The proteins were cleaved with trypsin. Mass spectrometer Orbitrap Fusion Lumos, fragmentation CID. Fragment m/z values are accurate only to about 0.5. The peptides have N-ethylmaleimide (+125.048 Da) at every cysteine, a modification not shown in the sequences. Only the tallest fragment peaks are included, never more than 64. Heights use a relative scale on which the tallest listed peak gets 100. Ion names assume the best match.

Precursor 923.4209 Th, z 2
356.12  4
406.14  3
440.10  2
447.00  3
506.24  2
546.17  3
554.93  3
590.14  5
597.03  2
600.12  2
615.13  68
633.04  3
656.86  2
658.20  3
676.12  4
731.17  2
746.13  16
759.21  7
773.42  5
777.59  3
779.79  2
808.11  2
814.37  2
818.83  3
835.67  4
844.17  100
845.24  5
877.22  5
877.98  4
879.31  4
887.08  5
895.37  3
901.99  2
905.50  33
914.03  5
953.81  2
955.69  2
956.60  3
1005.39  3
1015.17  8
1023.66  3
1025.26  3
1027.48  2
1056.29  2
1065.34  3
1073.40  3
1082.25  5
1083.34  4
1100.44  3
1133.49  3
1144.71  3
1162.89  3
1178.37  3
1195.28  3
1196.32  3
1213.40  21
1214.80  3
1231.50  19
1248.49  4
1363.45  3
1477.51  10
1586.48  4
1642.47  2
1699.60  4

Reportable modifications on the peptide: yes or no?
None to report.

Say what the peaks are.
* 615.13 = y5+
* 746.13 = y6+
* 877.22 = y7+
* 1005.39 = y8+
* 1133.49 = y9+
* 1248.49 = y10+
* 1363.45 = y11+
* 1477.51 = y12+
* 844.17 = y14++
* 1100.44 = b10+
* 1586.48 = b14+
* 1699.60 = b15+
* 1082.25 = b10-H2O+
* 1213.40 = b11-H2O+
* 1231.50 = b11+ or y10-NH3+

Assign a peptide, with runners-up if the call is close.
1) GTPINDDQQMMPEEIK 99%

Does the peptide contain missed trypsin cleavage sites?
There are none.

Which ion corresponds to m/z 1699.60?
What appears at m/z 1699.60 is b15+, namely the first 15 residues (GTPINDDQQMMPEEI), charge 1+.

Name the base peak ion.
m/z 844.17: y14++, the last 14 residues (PINDDQQMMPEEIK), charge 2+.